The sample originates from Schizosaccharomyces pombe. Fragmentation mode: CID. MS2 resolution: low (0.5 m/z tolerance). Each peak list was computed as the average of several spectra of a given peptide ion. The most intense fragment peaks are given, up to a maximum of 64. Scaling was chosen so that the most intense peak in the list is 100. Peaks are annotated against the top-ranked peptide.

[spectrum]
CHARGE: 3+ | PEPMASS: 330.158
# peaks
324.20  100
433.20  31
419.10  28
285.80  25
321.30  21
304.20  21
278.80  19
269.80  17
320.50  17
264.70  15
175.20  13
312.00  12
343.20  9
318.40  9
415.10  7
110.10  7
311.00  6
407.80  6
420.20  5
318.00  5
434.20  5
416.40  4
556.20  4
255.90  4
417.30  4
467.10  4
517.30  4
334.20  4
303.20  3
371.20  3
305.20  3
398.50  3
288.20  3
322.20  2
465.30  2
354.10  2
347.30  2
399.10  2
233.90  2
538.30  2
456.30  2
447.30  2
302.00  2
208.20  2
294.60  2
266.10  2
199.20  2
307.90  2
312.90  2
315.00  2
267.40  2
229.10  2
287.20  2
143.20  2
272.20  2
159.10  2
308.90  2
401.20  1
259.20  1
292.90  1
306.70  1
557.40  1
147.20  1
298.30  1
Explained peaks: 175.20 (y1) | 433.20 (y3) | 285.80 (y4++) | 419.10 (b3) | 556.20 (b4) | 278.80 (b4++) | 269.80 (b4-H2O++) | 304.20 (y2 or b2) | 343.20 (y5++ or b5++) | 324.20 (precursor-H2O+++) | 110.10 (imm(H)) | 420.20 (b3 13C) | 434.20 (y3 13C)
Proposed peptide: RFDHEER
Assignment confidence: 0.99
Competing matches: nothing close
PTMs: none
Chemical formula: C41H61N15O14
Matched intensity: 60%
Cleavages seen: 3 of 6
Taxon: Schizosaccharomyces pombe
Stretches of unproven order: R1-D3